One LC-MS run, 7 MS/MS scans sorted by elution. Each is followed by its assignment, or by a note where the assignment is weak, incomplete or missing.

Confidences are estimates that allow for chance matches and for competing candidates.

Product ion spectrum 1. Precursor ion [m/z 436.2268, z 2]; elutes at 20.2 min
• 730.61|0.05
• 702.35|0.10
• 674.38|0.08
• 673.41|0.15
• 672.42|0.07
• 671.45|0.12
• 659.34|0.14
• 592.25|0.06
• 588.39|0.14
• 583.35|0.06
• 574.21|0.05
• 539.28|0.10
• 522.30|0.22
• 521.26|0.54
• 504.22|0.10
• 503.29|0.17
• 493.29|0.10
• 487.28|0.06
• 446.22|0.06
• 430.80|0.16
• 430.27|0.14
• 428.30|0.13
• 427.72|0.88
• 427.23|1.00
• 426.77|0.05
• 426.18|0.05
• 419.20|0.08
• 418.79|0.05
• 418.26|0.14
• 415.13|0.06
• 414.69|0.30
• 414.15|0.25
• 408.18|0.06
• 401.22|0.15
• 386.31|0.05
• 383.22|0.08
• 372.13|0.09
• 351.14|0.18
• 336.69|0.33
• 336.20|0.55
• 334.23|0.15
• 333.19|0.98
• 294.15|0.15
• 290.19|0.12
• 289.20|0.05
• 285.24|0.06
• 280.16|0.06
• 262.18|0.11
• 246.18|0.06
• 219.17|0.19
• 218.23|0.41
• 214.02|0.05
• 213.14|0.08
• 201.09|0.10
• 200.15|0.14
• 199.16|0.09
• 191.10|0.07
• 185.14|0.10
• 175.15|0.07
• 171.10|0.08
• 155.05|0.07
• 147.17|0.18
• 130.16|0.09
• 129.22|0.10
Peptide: EAPAGIADK, probability 0.99
PTMs: none | Theoretical neutral mass: 870.4447 Da | Mass error: -6.5 ppm | Cleavages seen: 7 of 8 | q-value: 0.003 | Order not shown by the fragments: E1-A2
Identified fragments:
precursor-H2O(2+)	427.23
y3	333.19
y7(2+)	336.20
b6-H2O	521.26
b6-H2O+i	522.30
b4-H2O	351.14
y1	147.17
y5	503.29
y7	671.45
y2	262.18
b6	539.28
y7+i	672.42
b7-H2O	592.25
y4	446.22
b5-H2O	408.18
b3-H2O	280.16
y6	574.21
b5	426.18

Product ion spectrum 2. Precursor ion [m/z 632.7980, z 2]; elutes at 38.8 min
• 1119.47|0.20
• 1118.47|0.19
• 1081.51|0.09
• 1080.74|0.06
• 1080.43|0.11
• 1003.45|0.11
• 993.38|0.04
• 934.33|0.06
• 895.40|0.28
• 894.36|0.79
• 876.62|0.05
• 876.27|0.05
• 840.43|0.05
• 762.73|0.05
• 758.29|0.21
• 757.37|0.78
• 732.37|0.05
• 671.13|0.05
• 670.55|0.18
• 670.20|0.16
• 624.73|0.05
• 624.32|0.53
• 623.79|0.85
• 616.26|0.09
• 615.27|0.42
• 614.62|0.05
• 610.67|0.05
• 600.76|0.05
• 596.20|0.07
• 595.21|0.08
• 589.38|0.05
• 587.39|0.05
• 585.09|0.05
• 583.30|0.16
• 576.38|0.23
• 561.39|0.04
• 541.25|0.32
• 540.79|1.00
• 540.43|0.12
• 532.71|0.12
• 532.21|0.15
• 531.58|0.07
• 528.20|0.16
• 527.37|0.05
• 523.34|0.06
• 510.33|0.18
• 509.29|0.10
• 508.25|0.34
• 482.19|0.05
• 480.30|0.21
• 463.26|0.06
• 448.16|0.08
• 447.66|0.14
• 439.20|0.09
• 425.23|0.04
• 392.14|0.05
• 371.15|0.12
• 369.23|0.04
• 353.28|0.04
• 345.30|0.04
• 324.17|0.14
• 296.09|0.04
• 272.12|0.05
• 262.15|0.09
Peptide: LAWHSSGTYDK, probability 0.99
PTMs: none | Theoretical neutral mass: 1263.5884 Da | Mass error: -5.5 ppm | Cleavages seen: 9 of 10 | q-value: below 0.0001 | Order not shown by the fragments: G7-T8
Identified fragments:
y9(2+)	540.79
precursor-H2O(2+)	623.79
y8	894.36
y7	757.37
b4	508.25
y8+i	895.40
y10(2+)	576.38
a4	480.30
y7+i	758.29
b10	1118.47
y5	583.30
y6	670.20
y8(2+)	447.66
b3	371.15
b9	1003.45
y9	1080.43
b4+i	509.29
y2	262.15
b5	595.21
y8-H2O	876.27
b8	840.43
y3	425.23
b3-H2O	353.28

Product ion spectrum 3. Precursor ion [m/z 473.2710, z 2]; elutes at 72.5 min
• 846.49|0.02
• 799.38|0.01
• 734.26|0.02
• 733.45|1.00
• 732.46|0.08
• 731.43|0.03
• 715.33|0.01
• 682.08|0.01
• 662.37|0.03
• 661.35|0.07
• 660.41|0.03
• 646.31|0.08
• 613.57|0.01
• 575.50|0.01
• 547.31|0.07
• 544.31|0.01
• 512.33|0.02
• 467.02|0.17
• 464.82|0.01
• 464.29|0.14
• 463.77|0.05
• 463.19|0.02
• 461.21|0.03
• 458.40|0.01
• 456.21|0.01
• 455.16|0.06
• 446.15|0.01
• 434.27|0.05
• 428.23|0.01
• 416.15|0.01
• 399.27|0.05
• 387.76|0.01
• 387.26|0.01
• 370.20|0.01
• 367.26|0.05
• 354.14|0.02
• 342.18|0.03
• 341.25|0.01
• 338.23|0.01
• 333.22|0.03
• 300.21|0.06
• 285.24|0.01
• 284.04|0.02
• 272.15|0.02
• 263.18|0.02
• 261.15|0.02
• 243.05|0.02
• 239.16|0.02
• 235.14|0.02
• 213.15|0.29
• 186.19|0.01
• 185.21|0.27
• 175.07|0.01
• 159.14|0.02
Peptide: VIWLTGEK, probability 0.99
PTMs: none | Theoretical neutral mass: 944.5331 Da | Mass error: -6.0 ppm | Cleavages seen: 4 of 7 | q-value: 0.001 | Order not shown by the fragments: V1-I2, G6-K8
Identified fragments:
y6	733.45
b2	213.15
a2	185.21
precursor-H2O(2+)	464.29
y5	547.31
b3	399.27
y4	434.27
y6(2+)	367.26
y3	333.22
b4	512.33
y6+i	734.26

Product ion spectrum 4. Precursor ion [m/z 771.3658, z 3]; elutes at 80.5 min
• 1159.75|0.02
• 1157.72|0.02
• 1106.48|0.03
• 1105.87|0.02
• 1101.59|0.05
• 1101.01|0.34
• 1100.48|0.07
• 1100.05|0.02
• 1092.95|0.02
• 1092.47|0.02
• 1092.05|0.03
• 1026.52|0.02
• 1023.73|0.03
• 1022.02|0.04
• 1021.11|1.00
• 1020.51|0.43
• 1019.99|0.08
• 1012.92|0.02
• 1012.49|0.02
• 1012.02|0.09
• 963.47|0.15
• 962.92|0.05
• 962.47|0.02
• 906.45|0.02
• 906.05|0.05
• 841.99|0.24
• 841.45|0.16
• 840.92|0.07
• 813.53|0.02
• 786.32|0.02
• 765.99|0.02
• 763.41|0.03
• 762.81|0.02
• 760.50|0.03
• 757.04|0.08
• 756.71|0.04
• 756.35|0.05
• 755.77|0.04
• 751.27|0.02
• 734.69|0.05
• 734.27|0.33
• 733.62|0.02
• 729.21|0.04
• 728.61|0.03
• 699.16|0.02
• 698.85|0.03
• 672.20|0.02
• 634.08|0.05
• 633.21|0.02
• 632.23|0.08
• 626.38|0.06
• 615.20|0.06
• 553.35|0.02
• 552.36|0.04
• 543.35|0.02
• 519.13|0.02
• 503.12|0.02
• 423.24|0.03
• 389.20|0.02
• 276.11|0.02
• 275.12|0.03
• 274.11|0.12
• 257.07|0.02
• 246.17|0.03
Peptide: IC[+57.0215]DNEGIDTTGLVEKDEYIK, probability 0.90
PTMs: carbamidomethylation on C2 | Theoretical neutral mass: 2311.0890 Da | Mass error: -5.8 ppm | Cleavages seen: 7 of 19 | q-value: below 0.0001 | Order not shown by the fragments: N4-E5, G6-L12, V13-D16, Y18-K20
Identified fragments:
b2	274.11
b5	632.23
y18(2+)	1019.99
y15(2+)	840.92
b5-NH3	615.20
y4	552.36
y3	423.24
y8	1023.73
a2	246.17
y19(2+)	1100.05
y17(2+)	962.47
b5+i	633.21
b3	389.20
y4+i	553.35

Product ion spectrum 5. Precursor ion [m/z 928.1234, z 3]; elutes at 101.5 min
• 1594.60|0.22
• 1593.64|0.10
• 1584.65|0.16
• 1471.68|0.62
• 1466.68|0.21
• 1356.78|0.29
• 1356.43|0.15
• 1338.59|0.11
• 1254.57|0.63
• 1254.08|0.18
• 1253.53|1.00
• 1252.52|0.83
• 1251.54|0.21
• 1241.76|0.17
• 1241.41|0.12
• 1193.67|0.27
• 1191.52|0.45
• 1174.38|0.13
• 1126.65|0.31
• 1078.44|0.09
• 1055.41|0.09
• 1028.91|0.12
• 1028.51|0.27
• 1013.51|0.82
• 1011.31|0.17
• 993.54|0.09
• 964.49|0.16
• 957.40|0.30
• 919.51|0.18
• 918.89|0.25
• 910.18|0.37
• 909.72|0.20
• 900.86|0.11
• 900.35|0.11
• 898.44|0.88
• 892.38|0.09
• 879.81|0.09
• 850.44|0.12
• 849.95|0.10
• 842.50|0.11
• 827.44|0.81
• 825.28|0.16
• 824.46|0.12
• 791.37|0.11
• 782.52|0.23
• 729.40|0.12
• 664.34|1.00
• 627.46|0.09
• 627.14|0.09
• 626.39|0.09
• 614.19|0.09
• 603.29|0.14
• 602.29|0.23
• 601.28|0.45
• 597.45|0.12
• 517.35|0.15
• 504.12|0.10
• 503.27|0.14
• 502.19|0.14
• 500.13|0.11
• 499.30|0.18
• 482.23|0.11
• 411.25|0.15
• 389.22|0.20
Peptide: WYSEAAAANPSVDVQPVSAVLGDNPPK, probability 0.60
Identified fragments:
y18(2+)	910.18
y12	1193.67
y10(2+)	499.30
b9	964.49
y12(2+)	597.45
b8	850.44
y6	627.14
b21(2+) or y11-H2O	1078.44

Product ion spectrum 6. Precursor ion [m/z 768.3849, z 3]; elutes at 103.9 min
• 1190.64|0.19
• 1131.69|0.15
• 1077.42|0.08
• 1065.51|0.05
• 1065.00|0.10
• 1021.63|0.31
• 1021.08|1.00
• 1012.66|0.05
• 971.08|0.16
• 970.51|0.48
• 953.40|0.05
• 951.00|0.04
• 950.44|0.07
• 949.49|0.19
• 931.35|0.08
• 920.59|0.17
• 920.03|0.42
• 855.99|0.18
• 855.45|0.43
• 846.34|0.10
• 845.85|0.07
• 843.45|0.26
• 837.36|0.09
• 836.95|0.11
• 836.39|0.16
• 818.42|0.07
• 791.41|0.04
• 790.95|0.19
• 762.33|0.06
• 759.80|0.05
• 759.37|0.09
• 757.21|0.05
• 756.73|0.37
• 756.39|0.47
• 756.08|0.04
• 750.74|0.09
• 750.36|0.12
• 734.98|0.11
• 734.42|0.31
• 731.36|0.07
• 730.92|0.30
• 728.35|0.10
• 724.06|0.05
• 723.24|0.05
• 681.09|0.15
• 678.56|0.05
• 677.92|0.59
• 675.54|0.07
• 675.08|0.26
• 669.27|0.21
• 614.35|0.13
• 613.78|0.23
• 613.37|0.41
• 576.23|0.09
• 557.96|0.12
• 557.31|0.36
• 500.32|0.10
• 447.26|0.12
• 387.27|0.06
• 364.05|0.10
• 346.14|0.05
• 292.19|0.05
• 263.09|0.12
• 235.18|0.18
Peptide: DFTTEELIQLNRDDPELVR, probability 0.99
PTMs: none | Theoretical neutral mass: 2302.1441 Da | Mass error: -4.9 ppm | Cleavages seen: 15 of 18 | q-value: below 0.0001 | Order not shown by the fragments: D1-F2, P15-E16, L17-V18
Identified fragments:
y17(2+)	1021.08
y11(2+)	677.92
y16(2+)	970.51
y14(2+)	855.45
y15(2+)	920.03
y5	613.37
y9(2+)	557.31
y12(2+)	734.42
b12(2+)	730.92
y7	843.45
y10(2+) or y15(3+)	613.78
b10	1190.64
b8	949.49
y13(2+)	790.95
a2	235.18
b7	836.39
y17(3+)	681.09
b4-H2O	447.26
b2	263.09
b14-H2O(2+)	836.95
y8(2+)	500.32
b18(2+)	1065.00
b3	364.05
y6	728.35
b5-H2O	576.23
b9	1077.42
b14(2+)	845.85
b8+i	950.44
b7-H2O	818.42
y3	387.27
b3-H2O	346.14
b6	723.24

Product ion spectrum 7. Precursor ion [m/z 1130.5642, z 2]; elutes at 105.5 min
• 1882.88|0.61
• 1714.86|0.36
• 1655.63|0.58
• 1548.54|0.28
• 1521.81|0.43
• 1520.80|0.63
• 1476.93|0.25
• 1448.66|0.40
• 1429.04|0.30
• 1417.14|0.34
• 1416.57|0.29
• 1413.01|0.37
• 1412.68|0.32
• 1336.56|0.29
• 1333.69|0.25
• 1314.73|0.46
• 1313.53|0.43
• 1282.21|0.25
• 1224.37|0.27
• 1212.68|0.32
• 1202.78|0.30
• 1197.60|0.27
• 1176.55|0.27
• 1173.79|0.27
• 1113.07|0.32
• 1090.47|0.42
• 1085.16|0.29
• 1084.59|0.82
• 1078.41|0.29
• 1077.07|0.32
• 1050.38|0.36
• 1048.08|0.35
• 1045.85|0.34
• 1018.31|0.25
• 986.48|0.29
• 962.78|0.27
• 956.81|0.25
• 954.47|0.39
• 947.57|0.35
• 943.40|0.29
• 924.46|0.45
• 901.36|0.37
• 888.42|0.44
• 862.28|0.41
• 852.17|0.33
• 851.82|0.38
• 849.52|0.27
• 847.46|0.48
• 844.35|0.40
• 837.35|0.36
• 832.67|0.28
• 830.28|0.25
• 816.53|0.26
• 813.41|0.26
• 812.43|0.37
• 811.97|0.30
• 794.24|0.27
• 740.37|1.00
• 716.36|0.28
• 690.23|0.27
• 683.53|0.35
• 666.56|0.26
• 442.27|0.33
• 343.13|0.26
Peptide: AAMLAFSGVVTQC[+57.0215]ALGHPAPYV, probability 0.90
PTMs: carbamidomethylation on C13 | Theoretical neutral mass: 2259.1180 Da | Mass error: -1.9 ppm | Cleavages seen: 10 of 21 | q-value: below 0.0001 | Order not shown by the fragments: A1-F6, S7-V9, A14-L15, P18-A19, P20-V22
Identified fragments:
y7	740.37
y10	1084.59
b15	1520.80
b19	1882.88
y16	1655.63
y9	924.46
y12	1313.53
b15+i	1521.81
y13	1413.01
b17	1714.86
y6	683.53
b10	947.57
y11	1212.68
b13	1336.56
b12	1176.55
b9-H2O	830.28

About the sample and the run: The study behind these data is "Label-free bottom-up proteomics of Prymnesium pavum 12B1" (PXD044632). The biological material was derived from Prymnesium parvum. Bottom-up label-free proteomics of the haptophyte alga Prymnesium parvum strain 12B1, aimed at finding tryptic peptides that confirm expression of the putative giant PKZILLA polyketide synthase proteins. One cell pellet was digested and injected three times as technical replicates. Sample conditions: strain: 12B1; material: lyophilized cell pellet; extract: tryptic peptides (urea/SDS lysate). enzyme=trypsin. Instrument and fragmentation method: Orbitrap Fusion, CID. Low-resolution MS/MS; allow 0.5 m/z on fragment masses.